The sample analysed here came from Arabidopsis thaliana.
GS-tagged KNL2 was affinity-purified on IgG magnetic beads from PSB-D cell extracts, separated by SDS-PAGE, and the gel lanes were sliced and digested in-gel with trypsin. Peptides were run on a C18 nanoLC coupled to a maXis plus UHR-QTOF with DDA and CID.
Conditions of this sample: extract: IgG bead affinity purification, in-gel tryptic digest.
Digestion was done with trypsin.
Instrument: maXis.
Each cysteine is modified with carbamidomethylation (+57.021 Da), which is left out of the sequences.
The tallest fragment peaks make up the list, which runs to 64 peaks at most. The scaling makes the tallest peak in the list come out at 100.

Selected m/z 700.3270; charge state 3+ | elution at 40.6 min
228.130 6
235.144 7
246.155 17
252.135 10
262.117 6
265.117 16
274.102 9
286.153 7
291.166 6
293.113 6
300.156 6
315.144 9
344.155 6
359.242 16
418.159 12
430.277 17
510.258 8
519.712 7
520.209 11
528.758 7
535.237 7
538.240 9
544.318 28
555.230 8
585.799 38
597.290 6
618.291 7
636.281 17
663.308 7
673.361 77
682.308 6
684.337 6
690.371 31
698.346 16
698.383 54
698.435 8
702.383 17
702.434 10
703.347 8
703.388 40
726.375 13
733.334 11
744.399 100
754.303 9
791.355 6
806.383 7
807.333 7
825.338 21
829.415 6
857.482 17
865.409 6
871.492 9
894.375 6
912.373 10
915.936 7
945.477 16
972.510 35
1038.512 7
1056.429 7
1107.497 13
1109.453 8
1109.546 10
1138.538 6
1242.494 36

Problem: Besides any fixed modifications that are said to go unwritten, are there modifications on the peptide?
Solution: Yep: oxidation on M5.

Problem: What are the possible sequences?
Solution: YVTNM[Oxidation]EASGSADLAENALAR (confidence 0.99)

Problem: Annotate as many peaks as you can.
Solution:
- 744.399: y7
- 673.361: y6
- 1242.494: b12
- 972.510: y9
- 544.318: y5
- 825.338: b7
- 857.482: y8
- 430.277: y4
- 246.155: y2
- 359.242: y3
- 912.373: b8
- 274.102: int. SAD
- 754.303: b6
- 1109.453: b11-H2O
- 1056.429: b10
- 235.144: a2
- 807.333: b7-H2O
- 300.156: int. ADL